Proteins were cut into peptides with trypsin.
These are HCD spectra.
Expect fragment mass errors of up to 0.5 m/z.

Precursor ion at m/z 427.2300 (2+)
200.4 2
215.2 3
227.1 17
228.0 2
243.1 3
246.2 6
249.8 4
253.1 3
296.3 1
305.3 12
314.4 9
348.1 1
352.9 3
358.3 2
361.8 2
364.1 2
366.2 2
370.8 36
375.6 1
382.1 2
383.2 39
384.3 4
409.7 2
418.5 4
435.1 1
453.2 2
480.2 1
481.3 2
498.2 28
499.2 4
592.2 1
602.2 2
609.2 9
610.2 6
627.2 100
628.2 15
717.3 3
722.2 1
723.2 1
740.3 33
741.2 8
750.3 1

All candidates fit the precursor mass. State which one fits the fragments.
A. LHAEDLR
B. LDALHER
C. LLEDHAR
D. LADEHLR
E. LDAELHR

The answer is LLEDHAR, option C.

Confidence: 99%
Peak annotations: y(5) = 627.2; y(3) = 383.2; y(6)++ = 370.8; y(6) = 740.3; y(4) = 498.2; b(2) = 227.1; y(5) iso1 = 628.2; y(5)-H2O++ = 305.3; y(5)-H2O = 609.2; y(5)++ = 314.4; y(6) iso1 = 741.2; y(2) = 246.2; y(3) iso1 = 384.3; y(4) iso1 = 499.2; y(4)++ = 249.8; y(4)-NH3 = 481.3; y(3)-NH3 = 366.2